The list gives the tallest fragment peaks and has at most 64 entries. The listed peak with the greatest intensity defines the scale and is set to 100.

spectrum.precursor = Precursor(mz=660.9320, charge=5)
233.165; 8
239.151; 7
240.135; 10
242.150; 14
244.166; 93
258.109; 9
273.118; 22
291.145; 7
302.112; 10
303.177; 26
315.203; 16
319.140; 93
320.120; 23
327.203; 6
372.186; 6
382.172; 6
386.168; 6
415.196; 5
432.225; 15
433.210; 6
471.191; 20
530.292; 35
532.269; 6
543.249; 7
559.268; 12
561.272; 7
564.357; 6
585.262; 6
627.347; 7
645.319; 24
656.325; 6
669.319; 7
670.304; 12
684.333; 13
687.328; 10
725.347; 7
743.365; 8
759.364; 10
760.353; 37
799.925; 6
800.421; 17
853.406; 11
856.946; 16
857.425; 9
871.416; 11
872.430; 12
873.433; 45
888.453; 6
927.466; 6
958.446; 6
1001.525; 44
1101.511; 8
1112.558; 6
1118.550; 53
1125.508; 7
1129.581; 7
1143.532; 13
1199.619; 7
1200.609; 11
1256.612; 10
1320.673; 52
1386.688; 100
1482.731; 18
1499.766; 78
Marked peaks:
| m/z | ion |
|---|---|
| 1386.688 | y13+ |
| 244.166 | y2+ |
| 319.140 | b3+ |
| 1499.766 | y14+ |
| 1118.550 | b10+ |
| 873.433 | y8+ |
| 1001.525 | y9+ |
| 760.353 | y7+ |
| 530.292 | y5+ |
| 645.319 | y6+ |
| 273.118 | int(SAN) |
| 1482.731 | y14-NH3+ |
| 856.946 | y16++ |
| 315.203 | y3+ |
| 432.225 | b4+ |
| 242.150 | int(IQ) |
| 1200.609 | y11+ |
| 302.112 | b3-NH3+ |
| 759.364 | b14++ |
| 258.109 | int(GEA) |
| 1101.511 | b10-NH3+ |
| 743.365 | b7-NH3+ |
| 1129.581 | y10+ |
| 543.249 | b5-NH3+ |
| 291.145 | a3+ |
| 372.186 | int(SANV) |
| 327.203 | int(NVL) |
| 386.168 | int(GEAQ) |
| 585.262 | int(PSQSAN) |
| 1112.558 | y10-NH3+ |
| 799.925 | y15++ |
| 656.325 | y12-H2O++ |
| 927.466 | y18-NH3++ |
| 415.196 | b4-NH3+ |
Hits:
1) NGFIQSLKDDPSQSANVLGEAQKLN[+0.9840]DSQAPK (almost certain, 98%)
Elemental formula: C140H226N40O52; Theoretical neutral mass: 3299.6270 Da; Precursor error: -1.0 ppm; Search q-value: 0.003; Neutral mass: 3299.624 Da; Order not shown by the fragments: N1-F3, Q5-D10, P11-S14, G19-E20, S27-Q28, P30-K31

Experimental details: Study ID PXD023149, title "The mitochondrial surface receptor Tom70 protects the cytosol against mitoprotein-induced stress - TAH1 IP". Sample organism: Saccharomyces cerevisiae. The study examines how the mitochondrial outer membrane receptor Tom70 recruits cytosolic chaperones and protects the cytosol from mitochondrial precursor stress. This dataset is a GFP-Trap co-immunoprecipitation of a Tah1-related bait from yeast lysates analysed by LC-MS/MS to identify interaction partners. Conditions of this sample: material: cell lysate; extract: GFP-Trap immunoprecipitate. Digest: trypsin. Note that the instrument was Q Exactive HF. Fragment m/z values are singly charged equivalents where a charge could be assigned, and as recorded otherwise.